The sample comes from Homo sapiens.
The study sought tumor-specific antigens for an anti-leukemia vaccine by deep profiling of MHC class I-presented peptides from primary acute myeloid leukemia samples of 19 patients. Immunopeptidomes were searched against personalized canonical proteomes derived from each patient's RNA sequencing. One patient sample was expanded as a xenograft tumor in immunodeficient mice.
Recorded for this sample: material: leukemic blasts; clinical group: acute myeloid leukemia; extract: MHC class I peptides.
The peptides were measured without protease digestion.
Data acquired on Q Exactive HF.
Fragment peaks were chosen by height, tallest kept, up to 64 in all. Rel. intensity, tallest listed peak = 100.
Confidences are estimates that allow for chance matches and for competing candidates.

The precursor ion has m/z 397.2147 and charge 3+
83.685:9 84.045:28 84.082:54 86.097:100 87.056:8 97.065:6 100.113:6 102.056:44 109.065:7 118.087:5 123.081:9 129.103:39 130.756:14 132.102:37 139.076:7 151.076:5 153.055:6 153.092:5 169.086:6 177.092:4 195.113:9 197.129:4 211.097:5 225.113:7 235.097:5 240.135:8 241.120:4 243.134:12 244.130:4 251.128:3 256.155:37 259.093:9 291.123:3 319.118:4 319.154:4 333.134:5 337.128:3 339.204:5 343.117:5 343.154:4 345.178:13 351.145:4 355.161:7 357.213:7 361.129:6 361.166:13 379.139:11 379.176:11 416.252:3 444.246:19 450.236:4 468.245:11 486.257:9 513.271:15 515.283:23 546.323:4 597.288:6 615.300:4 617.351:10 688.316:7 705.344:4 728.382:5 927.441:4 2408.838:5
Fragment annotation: 132.102 [y(1)+]; 617.351 [y(5)+]; 345.178 [b(3)+]; 444.246 [b(4)+]; 688.316 [b(6)+]; 243.134 [y(2)-H2O+]; 728.382 [y(6)-H2O+]; 240.135 [b(2)-H2O+]; 241.120 [b(2)-NH3+]; 416.252 [a(4)+]; 357.213 [int DKL]; 486.257 [int EDKL]; 84.045 [Imm-E-H2O]; 84.082 [Imm-K-NH3]; 86.097 [Imm-L/I]; 102.056 [Imm-E]
Candidate peptides:
#1 KESVEDKLEL - 99%
Modified residues: none
Formula: C51H88N12O20
Theoretical neutral mass: 1188.6238 Da
Cleavages seen: 5 of 9
Source protein: THO complex subunit 7 (THOC7, Q6I9Y2)
Species: Homo sapiens